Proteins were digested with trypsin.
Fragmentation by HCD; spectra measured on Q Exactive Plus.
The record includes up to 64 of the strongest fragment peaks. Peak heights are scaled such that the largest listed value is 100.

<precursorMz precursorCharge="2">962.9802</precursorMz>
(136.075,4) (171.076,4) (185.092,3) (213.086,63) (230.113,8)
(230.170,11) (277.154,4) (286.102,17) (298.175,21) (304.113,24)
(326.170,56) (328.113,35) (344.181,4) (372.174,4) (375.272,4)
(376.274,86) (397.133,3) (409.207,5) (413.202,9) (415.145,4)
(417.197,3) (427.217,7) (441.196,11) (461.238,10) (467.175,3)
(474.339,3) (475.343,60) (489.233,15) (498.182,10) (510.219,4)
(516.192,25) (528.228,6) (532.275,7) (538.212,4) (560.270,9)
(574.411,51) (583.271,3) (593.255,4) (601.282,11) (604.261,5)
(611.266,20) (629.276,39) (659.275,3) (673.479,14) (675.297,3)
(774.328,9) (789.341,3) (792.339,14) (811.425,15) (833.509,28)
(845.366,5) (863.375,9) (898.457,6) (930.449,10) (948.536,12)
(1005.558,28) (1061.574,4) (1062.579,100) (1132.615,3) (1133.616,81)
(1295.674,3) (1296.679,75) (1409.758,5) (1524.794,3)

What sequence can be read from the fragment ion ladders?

The precursor ion at m/z 962.9802 carries charge 2+, so its neutral mass is 1923.946 Da.

Starting from water plus a proton (19.018), the y series reads from the C-terminus:
y1 376.274: +357.256 = K(+229.16)
y2 475.343: +99.069 = V
y3 574.411: +99.068 = V
y4 673.479: +99.068 = V
y5 833.509: +160.030 = C(+57.02)
y6 948.536: +115.027 = D
y7 1005.558: +57.022 = G
y8 1062.579: +57.021 = G
y9 1133.616: +71.037 = A
y10 1296.679: +163.063 = Y
y11 1409.758: +113.079 = L/I
y12 1524.794: +115.036 = D
Delta (MH+ - last y): 400.16 = a gap, not read here

b ladder as read from the N-terminus, with a proton (1.007) as the base:
b 304.113: +303.106 = a gap, not read here
b 516.192: +212.079 = a gap that may be D + P (this step gives no order)
b 629.276: +113.084 = L/I
b 792.339: +163.063 = Y
b 863.375: +71.036 = A

The complement of y 1524.794 lies 97.05 from b 304.113: P

Reading, N- to C-terminus: [gap 303.106]PDLYAGGDC(cam)VVVK(tmt) (unresolved stretches are given as masses). Any L could be I.

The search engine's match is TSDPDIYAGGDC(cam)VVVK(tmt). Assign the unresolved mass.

TSD accounts for the 303.106 gap (calc. 303.107).
Calculated mass 1923.945 Da; observed 1923.946 Da.

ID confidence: confident
Peak identities: 376.274 [y1 +K(tmt)], 475.343 [y2 +V], 574.411 [y3 +V], 673.479 [y4 +V], 833.509 [y5 +C(cam)], 948.536 [y6 +D], 1005.558 [y7 +G], 1062.579 [y8 +G], 1133.616 [y9 +A], 1296.679 [y10 +Y], 1409.758 [y11 +I], 1524.794 [y12 +D], 811.425 [y13^2 +P], 304.113 [b3 +TSD], 516.192 [b5 +PD], 629.276 [b6 +I], 792.339 [b7 +Y], 863.375 [b8 +A], 171.076 [b2-H2O], 286.102 [b3-H2O], 498.182 [b5-H2O], 611.266 [b6-H2O], 774.328 [b7-H2O], 845.366 [b8-H2O], 601.282 [a6], 185.092 [int. DP-CO], 213.086 [int. DP], 277.154 [int. IY], 326.170 [int. PDI], 328.113 [int. DPD], 415.145 [int. SDPD], 441.196 [int. DPDI], 489.233 [int. PDIY], 560.270 [int. PDIYA], 136.075 [immonium Y], 230.170 [tag ion]